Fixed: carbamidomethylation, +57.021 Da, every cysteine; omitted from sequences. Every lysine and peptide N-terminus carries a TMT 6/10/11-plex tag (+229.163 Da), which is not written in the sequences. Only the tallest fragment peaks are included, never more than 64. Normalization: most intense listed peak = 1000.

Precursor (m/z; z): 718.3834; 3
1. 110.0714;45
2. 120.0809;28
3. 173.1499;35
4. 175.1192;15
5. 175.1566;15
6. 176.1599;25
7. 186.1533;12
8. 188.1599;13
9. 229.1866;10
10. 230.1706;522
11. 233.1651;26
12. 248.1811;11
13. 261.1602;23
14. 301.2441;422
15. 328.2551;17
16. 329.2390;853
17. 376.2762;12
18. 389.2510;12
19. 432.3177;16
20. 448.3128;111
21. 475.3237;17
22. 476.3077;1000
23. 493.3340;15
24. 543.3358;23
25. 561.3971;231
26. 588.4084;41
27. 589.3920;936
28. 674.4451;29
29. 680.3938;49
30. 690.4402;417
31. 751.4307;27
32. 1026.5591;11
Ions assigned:
| m/z | ion |
|---|---|
| 175.1192 | y1 +R |
| 389.2510 | y3 +LT |
| 543.3358 | b3 +ALE |
| 680.3938 | b4 +H |
| 751.4307 | b5 +A |
| 1026.5591 | b7 +FQ |
| 110.0714 | immonium H |
| 120.0809 | immonium F |
| 230.1706 | intact tag |
Putative peptide: ALEHAFQLEHIMDLTR, high, 90%
PTMs: only the fixed ones | Elemental formula: C93[13C]4H154N25[15N]O27S | Calculated mass: 2152.1302 Da | Matched intensity: 15% | Bond coverage: 6 of 15 | From protein: Cytoplasmic dynein 1 heavy chain 1 (DYNC1H1, Q14204) | Position in protein: 2436-2451 | Protein's organism: Homo sapiens

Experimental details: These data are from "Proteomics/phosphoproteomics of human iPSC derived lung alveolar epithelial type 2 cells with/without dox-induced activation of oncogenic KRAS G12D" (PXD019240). The specimen is from Homo sapiens. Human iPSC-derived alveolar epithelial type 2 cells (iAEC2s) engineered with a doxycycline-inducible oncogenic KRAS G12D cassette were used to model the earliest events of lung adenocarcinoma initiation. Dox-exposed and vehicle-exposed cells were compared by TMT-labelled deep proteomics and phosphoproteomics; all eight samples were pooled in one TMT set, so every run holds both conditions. Conditions of this sample: strain: iPSC line with NKX2-1 GFP and SFTPC tdTomato reporters; material: iPSC-derived alveolar epithelial type 2 cells; genotype: doxycycline-inducible KRAS G12D in AAVS1; extract: whole proteome; tmt mix: doxycycline vs vehicle. Protease for the digest: trypsin. The experiment used Q Exactive HF-X as its mass spectrometer. Where isotope peaks gave a fragment's charge, it was converted to its singly charged m/z.